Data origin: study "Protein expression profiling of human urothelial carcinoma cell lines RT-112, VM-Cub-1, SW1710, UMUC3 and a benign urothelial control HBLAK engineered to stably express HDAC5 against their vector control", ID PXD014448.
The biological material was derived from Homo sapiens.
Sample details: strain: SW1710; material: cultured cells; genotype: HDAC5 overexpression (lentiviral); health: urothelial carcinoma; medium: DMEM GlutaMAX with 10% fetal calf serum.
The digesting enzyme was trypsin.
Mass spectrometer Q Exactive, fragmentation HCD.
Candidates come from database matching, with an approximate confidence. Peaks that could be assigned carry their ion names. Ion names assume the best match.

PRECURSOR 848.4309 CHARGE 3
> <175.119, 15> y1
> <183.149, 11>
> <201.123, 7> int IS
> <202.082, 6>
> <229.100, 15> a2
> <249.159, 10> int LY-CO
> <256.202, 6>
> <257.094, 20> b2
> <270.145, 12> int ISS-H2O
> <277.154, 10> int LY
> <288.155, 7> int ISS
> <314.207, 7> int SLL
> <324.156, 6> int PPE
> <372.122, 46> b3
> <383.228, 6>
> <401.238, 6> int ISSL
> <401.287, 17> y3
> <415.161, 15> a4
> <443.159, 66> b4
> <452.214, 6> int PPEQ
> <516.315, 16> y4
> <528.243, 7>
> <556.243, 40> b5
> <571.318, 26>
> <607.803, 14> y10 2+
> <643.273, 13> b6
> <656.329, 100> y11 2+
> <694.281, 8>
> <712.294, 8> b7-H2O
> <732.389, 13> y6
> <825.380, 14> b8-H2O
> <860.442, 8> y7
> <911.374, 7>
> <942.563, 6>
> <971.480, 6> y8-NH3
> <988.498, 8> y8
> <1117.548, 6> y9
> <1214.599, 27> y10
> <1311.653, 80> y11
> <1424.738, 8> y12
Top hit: C[Pyro-carbamidomethyl]LDAISSLLYLPPEQQTDDLLR (moderate)
Neutral mass: 2542.271 Da